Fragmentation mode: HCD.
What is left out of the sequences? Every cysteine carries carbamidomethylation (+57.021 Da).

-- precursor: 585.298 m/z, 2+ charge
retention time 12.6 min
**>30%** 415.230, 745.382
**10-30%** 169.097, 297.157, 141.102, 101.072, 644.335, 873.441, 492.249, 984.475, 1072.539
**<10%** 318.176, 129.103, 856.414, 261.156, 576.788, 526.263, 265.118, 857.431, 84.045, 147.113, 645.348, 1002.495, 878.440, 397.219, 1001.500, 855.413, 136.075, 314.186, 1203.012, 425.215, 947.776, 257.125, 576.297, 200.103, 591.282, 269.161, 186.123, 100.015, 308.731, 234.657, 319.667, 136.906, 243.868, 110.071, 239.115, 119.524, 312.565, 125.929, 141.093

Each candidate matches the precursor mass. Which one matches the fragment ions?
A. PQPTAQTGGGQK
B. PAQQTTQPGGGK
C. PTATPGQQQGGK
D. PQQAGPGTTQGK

PAQQTTQPGGGK, labeled B. Count the b and y ions that match: 2 for A, 13 for B, 3 for C and 4 for D.

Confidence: 99%
Matched peaks: 84.045: Q-NH3 immonium | 101.072: Q immonium | 129.103: y1-H2O | 141.102: a2 | 147.113: y1 | 169.097: b2 | 186.123: y2-H2O | 200.103: int. AQ | 257.125: int. QQ | 261.156: y3 | 269.161: a3 | 297.157: b3 | 318.176: y4 | 397.219: a4 | 415.230: y5 | 425.215: b4 | 492.249: y10-H2O 2+ | 526.263: b5 | 576.297: p-H2O 2+ | 576.788: p-NH3 2+ | 644.335: y7 | 745.382: y8 | 856.414: y9-NH3 | 873.441: y9 | 984.475: y10-NH3 | 1001.500: y10 | 1002.495: y10 isotope | 1072.539: y11